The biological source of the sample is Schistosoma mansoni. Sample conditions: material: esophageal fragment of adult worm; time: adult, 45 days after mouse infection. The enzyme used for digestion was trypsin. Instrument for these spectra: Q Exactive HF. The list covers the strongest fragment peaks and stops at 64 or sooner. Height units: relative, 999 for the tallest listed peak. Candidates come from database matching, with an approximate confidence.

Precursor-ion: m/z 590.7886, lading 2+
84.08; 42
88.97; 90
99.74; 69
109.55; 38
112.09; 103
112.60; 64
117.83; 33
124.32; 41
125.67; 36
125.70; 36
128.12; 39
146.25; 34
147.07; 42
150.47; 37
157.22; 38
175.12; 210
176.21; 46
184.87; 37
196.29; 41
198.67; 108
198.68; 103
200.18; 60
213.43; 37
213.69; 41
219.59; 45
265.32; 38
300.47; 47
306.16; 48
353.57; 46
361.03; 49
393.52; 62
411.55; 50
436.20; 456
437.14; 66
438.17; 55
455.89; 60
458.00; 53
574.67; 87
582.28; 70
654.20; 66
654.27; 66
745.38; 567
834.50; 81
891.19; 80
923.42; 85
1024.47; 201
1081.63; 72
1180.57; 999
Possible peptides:
* RTTAISDTC[Carbamidomethyl]R (probable, 90%)
Theoretical neutral mass: 1179.5666 Da; Mass error: -3.4 ppm; Intensity explained: 55%; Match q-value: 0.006; From protein: Putative vesicle-associated membrane protein (Vamp) (G4VKP4); Protein positions: 304-313; Organism: Schistosoma mansoni; Observed mass: 1179.563 Da
Peaks accounted for: 112.09 = Imm-R-NH3; 175.12 = y1; 436.20 = y3; 582.28 = prec-NH3²⁺; 745.38 = b7; 923.42 = y8; 1024.47 = y9; 1180.57 = prec